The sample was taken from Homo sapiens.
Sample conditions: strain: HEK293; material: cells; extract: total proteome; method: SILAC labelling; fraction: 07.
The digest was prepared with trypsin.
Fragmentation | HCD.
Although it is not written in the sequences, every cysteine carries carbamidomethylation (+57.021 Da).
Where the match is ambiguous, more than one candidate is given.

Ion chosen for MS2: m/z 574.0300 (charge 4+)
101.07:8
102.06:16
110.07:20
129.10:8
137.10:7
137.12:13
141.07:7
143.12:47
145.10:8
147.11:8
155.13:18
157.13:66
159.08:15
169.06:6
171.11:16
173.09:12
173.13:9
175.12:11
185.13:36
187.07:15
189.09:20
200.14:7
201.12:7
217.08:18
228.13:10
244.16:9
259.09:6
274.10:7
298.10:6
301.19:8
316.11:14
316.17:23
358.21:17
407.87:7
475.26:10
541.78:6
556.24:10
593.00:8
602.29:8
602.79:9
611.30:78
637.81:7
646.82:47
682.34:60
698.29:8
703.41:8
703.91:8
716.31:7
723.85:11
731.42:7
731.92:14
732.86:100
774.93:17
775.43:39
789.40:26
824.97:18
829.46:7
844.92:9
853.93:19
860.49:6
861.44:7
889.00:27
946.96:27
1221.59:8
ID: ALSEGEEITAAPEREGTGHGGPK
How sure: 99%
PTMs: none
Molecular formula: C95H153N29O37
Precursor error: -3.2 ppm
Matched intensity: 69%
Cleavages seen: 12 of 22
From protein: Cilia- and flagella-associated protein 410 (CFAP410, O43822)
Measured neutral mass: 2292.091 Da
Labelled peaks:
101.07:8 [unassigned]
102.06:16 [immonium E]
110.07:20 [immonium H]
129.10:8 [y1-H2O]
137.10:7 [unassigned]
137.12:13 [unassigned]
141.07:7 [GT-H2O internal]
143.12:47 [unassigned]
145.10:8 [TA-CO internal]
147.11:8 [y1]
155.13:18 [unassigned]
157.13:66 [a2]
159.08:15 [GT internal]
169.06:6 [EG-H2O internal]
171.11:16 [unassigned]
173.09:12 [TA internal]
173.13:9 [LS-CO internal]
175.12:11 [unassigned]
185.13:36 [b2]
187.07:15 [EG internal]
189.09:20 [SE-CO internal]
200.14:7 [unassigned]
201.12:7 [LS internal]
217.08:18 [SE internal]
228.13:10 [unassigned]
244.16:9 [y2]
259.09:6 [EE internal]
274.10:7 [SEG internal]
298.10:6 [EGE-H2O internal]
301.19:8 [y3]
316.11:14 [EGE internal]
316.17:23 [unassigned]
358.21:17 [y4]
407.87:7 [y12+++]
475.26:10 [unassigned]
541.78:6 [unassigned]
556.24:10 [unassigned]
593.00:8 [unassigned]
602.29:8 [y12-H2O++]
602.79:9 [y12-NH3++]
611.30:78 [y12++]
637.81:7 [y13-H2O++]
646.82:47 [y13++]
682.34:60 [y14++]
698.29:8 [b7-H2O]
703.41:8 [unassigned]
703.91:8 [unassigned]
716.31:7 [b7]
723.85:11 [y15-H2O++]
731.42:7 [unassigned]
731.92:14 [unassigned]
732.86:100 [y15++]
774.93:17 [unassigned]
775.43:39 [unassigned]
789.40:26 [y16++]
824.97:18 [unassigned]
829.46:7 [unassigned]
844.92:9 [y17-H2O++]
853.93:19 [y17++]
860.49:6 [unassigned]
861.44:7 [unassigned]
889.00:27 [unassigned]
946.96:27 [y19++]
1221.59:8 [y12]